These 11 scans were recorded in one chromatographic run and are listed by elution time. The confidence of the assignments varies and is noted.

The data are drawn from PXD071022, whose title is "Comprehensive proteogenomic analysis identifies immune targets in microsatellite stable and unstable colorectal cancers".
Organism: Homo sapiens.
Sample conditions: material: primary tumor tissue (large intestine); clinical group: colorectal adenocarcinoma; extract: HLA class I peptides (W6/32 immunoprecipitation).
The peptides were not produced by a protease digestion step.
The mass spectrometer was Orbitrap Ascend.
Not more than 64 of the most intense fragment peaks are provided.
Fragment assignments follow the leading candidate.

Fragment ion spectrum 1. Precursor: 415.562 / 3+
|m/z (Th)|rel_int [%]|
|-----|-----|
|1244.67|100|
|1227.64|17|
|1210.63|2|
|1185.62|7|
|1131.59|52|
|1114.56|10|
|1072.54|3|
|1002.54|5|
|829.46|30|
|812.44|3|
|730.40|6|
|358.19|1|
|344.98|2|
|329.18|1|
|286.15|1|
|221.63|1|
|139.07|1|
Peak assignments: 1002.54 y7, 1131.59 y8 +E, 286.15 y2-H2O, 1114.56 y8-NH3, 1244.67 parent
Potential peptides:
- IEKERRERE | more likely than not
- REREKEREL | less likely
The evidence is split between these peptides.
Observed mass: 1243.664 Da

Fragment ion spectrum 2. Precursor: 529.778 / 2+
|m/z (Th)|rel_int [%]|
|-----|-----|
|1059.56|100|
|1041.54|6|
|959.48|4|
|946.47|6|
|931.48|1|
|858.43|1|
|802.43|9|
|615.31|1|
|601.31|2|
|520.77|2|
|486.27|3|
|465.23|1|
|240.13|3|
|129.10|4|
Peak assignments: 486.27 y4, 615.31 y5 +E, 858.43 y7 +DK, 959.48 y8 +T, 520.77 parent-H2O^2
Potential peptides:
- VTDKEPDRV | highly likely
PTMs: none
Species: Homo sapiens
Observed mass: 1057.541 Da

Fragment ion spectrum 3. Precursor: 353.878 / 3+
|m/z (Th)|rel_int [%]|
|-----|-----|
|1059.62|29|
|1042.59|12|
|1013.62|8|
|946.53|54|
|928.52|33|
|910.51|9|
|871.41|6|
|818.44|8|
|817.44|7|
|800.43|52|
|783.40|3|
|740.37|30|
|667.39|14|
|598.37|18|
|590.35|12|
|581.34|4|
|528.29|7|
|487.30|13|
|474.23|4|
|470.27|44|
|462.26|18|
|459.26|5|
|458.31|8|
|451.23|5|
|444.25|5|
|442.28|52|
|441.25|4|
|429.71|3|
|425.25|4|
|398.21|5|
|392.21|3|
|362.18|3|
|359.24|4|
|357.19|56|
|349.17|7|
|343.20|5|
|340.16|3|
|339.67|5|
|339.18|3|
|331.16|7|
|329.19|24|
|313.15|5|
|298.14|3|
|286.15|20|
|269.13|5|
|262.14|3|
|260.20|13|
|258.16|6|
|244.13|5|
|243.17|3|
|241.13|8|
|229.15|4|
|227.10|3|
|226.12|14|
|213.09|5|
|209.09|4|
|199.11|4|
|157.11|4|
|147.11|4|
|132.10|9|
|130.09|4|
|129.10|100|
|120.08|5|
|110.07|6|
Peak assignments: 132.10 y1 +L, 260.20 y2 +K, 462.26 y4 +SD, 590.35 y5 +K, 286.15 b2 +RE, 357.19 b3 +A, 470.27 b4 +L, 598.37 b5 +K, 343.20 b6^2 +S, 800.43 b7 +D, 928.52 b8 +K, 243.17 y2-NH3, 444.25 y4-H2O, 269.13 b2-NH3, 339.18 b3-H2O, 340.16 b3-NH3, 581.34 b5-NH3, 667.39 b6-H2O, 783.40 b7-NH3, 392.21 b7-NH3^2, 910.51 b8-H2O, 258.16 a2, 329.19 a3, 442.28 a4, 1059.62 parent, 244.13 int. DK, 313.15 int. KSD-H2O, 331.16 int. KSD, 459.26 int. KSDK
Potential peptides:
- REALKSDKL | almost certain
PTMs: none
Species: Homo sapiens
Observed mass: 1058.612 Da

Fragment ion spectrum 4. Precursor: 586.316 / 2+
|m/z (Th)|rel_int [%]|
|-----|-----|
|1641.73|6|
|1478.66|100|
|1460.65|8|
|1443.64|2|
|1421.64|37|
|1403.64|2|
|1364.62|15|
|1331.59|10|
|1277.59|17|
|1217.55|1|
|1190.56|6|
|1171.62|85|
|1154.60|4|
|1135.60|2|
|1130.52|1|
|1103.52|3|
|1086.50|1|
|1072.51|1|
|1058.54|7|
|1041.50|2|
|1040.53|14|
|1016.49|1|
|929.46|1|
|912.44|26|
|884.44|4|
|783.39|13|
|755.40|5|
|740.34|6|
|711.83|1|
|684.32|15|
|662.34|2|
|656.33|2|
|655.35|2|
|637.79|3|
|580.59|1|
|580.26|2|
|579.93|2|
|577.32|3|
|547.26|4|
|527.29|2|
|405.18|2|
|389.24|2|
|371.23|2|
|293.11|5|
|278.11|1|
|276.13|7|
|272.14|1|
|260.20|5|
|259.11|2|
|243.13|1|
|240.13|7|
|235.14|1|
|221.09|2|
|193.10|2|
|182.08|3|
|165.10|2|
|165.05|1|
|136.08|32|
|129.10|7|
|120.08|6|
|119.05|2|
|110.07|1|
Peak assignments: 260.20 y2 +KL, 389.24 y3 +E, 272.14 b2 +RD, 547.26 b4 +FQ, 684.32 b5 +H, 783.39 b6 +V, 912.44 b7 +E, 1040.53 b8 +K, 371.23 y3-H2O, 656.33 a5, 755.40 a6, 884.44 a7, 577.32 parent-H2O^2, 1171.62 parent, 110.07 immonium H, 120.08 immonium F
Potential peptides:
- RDFQHVEKL | almost certain
PTMs: none
Species: Homo sapiens
Observed mass: 1170.617 Da

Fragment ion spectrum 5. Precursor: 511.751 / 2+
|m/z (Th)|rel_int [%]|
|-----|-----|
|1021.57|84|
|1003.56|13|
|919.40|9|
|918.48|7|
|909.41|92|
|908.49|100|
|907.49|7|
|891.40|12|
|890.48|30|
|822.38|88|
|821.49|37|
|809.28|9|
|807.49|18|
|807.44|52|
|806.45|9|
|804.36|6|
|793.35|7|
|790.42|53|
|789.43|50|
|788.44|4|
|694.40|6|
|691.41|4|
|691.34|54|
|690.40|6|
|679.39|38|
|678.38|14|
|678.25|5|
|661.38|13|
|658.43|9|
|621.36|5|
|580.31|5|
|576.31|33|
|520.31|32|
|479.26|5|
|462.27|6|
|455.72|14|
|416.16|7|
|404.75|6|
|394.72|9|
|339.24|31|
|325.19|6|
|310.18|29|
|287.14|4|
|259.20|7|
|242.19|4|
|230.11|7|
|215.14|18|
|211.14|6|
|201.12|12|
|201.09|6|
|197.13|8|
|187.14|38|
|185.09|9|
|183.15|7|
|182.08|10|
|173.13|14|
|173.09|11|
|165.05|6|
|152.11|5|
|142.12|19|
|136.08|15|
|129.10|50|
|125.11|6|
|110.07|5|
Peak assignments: 462.27 y4, 576.31 y5 +N, 691.34 y6 +D, 822.38 y7 +M, 909.41 y8 +S, 201.12 b2 +LS, 804.36 b7, 891.40 b8 +S, 173.13 a2
Potential peptides:
- LSMDNSRSL | almost certain
PTMs: none
Observed mass: 1021.487 Da
Probably co-isolated: ITQGTPLKY (2+), giving 182.08 y1, 215.14 b2, 310.18 y2, 520.31 y4, 621.36 y5, 678.38 y6, 806.45 y7, 907.49 y8

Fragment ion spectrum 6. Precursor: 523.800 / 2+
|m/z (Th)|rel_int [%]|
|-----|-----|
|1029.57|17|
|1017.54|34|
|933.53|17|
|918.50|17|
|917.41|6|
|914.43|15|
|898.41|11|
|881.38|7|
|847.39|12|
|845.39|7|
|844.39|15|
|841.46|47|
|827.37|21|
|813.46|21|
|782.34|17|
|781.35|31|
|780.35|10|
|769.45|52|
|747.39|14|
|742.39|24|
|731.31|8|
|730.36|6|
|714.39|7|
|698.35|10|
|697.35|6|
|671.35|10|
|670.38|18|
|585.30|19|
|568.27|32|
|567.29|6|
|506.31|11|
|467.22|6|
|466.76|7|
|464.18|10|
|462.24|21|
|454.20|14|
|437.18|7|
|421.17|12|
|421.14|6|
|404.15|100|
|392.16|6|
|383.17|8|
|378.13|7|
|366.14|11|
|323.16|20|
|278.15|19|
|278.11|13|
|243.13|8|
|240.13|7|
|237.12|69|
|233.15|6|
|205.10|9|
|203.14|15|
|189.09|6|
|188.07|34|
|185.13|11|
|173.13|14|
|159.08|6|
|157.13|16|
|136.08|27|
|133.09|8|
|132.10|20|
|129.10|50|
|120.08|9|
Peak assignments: 278.15 y2 +KM, 918.50 y8, 670.38 b6, 769.45 b7 +V, 240.13 b2-H2O
Potential peptides:
- KEGLEIVKM | highly likely
PTMs: none
Species: Homo sapiens
Observed mass: 1045.585 Da
Probably co-isolated: IAYNPNGNAL (2+), giving 132.10 y1, 185.13 b2, 203.14 y2, 462.24 b4, 585.30 y6, 730.36 b7, 844.39 b8

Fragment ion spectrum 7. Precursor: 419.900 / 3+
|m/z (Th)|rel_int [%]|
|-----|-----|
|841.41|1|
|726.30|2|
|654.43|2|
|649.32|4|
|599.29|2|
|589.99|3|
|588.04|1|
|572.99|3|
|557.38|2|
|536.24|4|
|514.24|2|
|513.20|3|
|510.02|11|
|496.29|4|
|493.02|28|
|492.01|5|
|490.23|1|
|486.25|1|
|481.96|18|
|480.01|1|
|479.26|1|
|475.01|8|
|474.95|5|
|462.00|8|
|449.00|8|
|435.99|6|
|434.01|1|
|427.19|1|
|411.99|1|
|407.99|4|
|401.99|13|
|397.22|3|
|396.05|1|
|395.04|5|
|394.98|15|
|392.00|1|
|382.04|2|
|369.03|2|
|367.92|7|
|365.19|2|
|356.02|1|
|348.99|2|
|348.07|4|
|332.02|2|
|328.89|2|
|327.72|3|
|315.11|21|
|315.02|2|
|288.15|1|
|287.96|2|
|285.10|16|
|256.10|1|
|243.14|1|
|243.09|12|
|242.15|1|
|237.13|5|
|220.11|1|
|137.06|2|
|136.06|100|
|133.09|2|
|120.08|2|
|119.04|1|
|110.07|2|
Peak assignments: 397.22 y3 +HQL, 496.29 y4 +V, 536.24 b4, 649.32 b5 +L, 242.15 y2-H2O, 243.14 y2-NH3, 479.26 y4-NH3, 110.07 immonium H
Potential peptides:
- KEYDLIVHQL | highly likely
PTMs: none
Species: Homo sapiens
Observed mass: 1256.678 Da

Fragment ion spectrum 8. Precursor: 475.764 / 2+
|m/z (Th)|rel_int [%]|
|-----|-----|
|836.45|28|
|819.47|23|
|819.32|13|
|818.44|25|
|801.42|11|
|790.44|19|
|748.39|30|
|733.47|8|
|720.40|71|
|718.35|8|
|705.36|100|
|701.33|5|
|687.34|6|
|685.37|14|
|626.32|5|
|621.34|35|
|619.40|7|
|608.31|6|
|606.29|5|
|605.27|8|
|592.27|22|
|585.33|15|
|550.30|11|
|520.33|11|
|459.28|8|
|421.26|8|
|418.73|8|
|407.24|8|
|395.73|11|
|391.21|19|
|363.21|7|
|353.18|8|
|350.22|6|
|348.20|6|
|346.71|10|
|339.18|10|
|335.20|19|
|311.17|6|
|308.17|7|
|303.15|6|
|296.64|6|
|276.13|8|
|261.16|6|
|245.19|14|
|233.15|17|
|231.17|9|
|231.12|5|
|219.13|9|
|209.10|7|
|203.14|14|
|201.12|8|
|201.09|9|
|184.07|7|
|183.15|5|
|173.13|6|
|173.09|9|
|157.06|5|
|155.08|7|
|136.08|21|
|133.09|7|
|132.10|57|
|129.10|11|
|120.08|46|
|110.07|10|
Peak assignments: 132.10 y1 +L, 203.14 y2 +A, 585.33 b5, 748.39 b6 +Y, 801.42 b7-H2O, 136.08 immonium Y
Potential peptides:
- KEVDLYAL | highly likely
PTMs: none
Species: Homo sapiens
Observed mass: 949.513 Da

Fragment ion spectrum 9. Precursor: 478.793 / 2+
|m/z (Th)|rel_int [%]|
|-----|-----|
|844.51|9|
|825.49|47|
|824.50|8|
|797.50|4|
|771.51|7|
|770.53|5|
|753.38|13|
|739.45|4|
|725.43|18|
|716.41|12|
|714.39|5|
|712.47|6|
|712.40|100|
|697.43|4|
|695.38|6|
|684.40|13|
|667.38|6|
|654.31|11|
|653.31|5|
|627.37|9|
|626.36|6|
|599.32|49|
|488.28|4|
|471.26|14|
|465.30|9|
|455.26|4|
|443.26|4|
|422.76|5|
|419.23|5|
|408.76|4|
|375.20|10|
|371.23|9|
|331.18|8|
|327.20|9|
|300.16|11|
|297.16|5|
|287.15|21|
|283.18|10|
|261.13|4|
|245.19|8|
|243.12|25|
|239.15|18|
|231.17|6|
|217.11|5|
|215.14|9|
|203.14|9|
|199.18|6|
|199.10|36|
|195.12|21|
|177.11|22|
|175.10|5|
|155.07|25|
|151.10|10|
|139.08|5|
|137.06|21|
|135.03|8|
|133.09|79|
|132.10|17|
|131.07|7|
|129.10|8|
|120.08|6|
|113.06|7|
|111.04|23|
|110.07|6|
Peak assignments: 132.10 y1 +L, 245.19 y2 +L, 471.26 b5, 599.32 b6 +Q, 300.16 b6^2, 712.40 b7 +L, 825.49 b8 +L, 297.16 b3-H2O, 695.38 b7-NH3, 443.26 a5, 684.40 a7
Potential peptides:
- KEGGVQLLL | more likely than not
- KDVGAQILL | less likely
The evidence is split between these peptides.
Observed mass: 955.571 Da

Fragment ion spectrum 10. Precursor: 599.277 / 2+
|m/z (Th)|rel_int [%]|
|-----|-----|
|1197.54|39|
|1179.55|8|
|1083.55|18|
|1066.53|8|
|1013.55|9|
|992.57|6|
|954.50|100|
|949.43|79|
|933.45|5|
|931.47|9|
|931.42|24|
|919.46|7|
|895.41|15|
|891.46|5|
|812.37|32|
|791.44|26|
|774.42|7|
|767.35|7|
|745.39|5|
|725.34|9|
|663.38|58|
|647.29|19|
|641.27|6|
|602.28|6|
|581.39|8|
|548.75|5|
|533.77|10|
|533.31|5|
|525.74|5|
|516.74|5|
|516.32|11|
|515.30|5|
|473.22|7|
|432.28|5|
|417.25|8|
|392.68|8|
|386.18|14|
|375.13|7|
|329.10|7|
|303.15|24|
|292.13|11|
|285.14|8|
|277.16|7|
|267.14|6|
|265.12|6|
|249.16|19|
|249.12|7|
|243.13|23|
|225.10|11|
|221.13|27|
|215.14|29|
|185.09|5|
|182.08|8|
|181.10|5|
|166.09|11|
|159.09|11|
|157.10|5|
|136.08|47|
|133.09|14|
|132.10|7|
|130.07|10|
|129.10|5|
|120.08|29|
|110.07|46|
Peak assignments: 166.09 y1 +F, 303.15 y2 +H, 725.34 y5 +FFQ, 812.37 y6 +S, 949.43 y7 +H, 548.75 y8^2 +F, 249.12 b2 +TF, 386.18 b3 +H, 473.22 b4 +S, 767.35 b6 +FF, 895.41 b7 +Q, 516.74 b8^2 +H, 285.14 y2-H2O, 931.42 y7-H2O, 602.28 b5-H2O, 221.13 a2, 1197.54 parent, 110.07 immonium H, 120.08 immonium F
Potential peptides:
- TFHSFFQHF | almost certain
PTMs: none
Species: Homo sapiens
Observed mass: 1196.539 Da
Probably co-isolated: IEYQFVERL (2+), giving 132.10 y1, 243.13 b2, 417.25 y3, 516.32 y4, 663.38 y5, 791.44 y6, 954.50 y7, 1083.55 y8

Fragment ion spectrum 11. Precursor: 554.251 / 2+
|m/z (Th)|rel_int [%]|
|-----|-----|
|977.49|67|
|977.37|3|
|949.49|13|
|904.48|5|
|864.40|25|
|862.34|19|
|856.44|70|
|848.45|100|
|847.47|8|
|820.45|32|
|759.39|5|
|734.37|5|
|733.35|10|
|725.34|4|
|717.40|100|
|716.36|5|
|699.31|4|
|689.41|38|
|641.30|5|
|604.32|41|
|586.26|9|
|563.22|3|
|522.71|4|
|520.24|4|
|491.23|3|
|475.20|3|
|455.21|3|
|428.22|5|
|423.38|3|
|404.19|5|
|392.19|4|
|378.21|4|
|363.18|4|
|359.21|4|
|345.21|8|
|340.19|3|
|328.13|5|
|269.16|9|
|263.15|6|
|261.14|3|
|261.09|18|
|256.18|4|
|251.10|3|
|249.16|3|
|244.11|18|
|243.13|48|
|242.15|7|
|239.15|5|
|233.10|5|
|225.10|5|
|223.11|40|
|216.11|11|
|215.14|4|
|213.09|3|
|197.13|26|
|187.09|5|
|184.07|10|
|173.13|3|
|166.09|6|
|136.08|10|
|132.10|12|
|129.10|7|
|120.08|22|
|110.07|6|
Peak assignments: 166.09 y1 +F, 404.19 y3 +HT, 491.23 y4 +S, 733.35 y6 +EI, 864.40 y7 +M, 244.11 b2 +GW, 216.11 a2, 110.07 immonium H, 120.08 immonium F
Potential peptides:
- GWMEISHTF | almost certain
PTMs: none
Species: Homo sapiens
Observed mass: 1106.487 Da